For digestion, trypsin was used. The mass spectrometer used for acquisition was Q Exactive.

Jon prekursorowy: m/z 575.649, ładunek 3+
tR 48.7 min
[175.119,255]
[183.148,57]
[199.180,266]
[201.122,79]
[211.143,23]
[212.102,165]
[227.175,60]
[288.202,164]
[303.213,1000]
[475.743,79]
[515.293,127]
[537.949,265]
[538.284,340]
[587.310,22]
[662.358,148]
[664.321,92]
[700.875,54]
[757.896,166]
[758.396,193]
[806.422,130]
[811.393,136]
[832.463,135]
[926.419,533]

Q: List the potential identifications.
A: LPNVQGFHGIFPDKR
Estimated confidence: 0.99

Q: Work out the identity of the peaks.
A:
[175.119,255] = y1
[183.148,57] = a2
[199.180,266] = unknown
[201.122,79] = unknown
[211.143,23] = b2
[212.102,165] = internal-PN
[227.175,60] = unknown
[288.202,164] = unknown
[303.213,1000] = y2
[475.743,79] = b9^2+
[515.293,127] = y4
[537.949,265] = y14^3+
[538.284,340] = y14^3+ iso1
[587.310,22] = y10^2+
[662.358,148] = y5
[664.321,92] = unknown
[700.875,54] = y12^2+
[757.896,166] = y13^2+
[758.396,193] = y13^2+ iso1
[806.422,130] = y14^2+
[811.393,136] = unknown
[832.463,135] = y7
[926.419,533] = unknown